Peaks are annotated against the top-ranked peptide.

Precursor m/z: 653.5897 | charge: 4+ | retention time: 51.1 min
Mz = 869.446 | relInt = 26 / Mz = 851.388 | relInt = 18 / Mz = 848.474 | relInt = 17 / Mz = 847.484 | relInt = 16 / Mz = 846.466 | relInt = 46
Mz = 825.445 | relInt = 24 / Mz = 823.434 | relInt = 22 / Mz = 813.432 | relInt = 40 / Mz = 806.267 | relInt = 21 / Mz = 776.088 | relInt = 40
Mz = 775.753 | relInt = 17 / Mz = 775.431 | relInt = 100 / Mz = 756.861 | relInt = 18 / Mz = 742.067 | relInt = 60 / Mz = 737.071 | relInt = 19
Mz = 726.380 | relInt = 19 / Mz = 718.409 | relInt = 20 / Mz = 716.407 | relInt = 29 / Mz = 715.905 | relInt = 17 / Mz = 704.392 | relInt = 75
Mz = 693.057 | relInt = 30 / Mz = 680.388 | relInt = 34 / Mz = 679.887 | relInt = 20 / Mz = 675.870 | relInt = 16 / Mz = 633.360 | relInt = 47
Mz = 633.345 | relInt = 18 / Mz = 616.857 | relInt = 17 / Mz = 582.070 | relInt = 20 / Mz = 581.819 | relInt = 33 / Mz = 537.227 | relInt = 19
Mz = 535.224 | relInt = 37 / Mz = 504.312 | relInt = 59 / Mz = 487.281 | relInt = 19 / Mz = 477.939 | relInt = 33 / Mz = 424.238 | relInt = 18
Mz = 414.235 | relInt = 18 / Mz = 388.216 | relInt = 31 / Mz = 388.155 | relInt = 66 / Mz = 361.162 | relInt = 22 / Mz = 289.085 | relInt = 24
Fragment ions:
m/z 504.312: y4
m/z 633.360: y5
m/z 704.392: y6
m/z 775.431: y7
m/z 388.216: y7++
m/z 846.466: y8
m/z 679.887: y13++
m/z 742.067: y21+++
m/z 813.432: y23+++
m/z 289.085: b2
m/z 388.155: b3
m/z 535.224: b4
m/z 851.388: b7
m/z 487.281: y4-NH3
m/z 414.235: int(KEGV)
Peptide: (ac)-MDVFMKGLSMAKEGVVAAAEKTKQ (0.90)
Molecular formula: C113H191N29O35S3
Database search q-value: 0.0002
Taxon: Mus musculus
Order taken from the database: M5-G7, L8-A11, K12-V16, K21-Q24

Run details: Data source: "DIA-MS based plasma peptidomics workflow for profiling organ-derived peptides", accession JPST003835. The origin of the sample is Mus musculus. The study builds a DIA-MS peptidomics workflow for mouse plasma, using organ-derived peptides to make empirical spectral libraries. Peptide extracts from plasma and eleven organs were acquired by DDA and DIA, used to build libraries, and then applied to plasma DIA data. Sample details: material: cerebellum; extract: endogenous peptide extract. The samples were not digested with a protease. Spectra were acquired on timsTOF HT.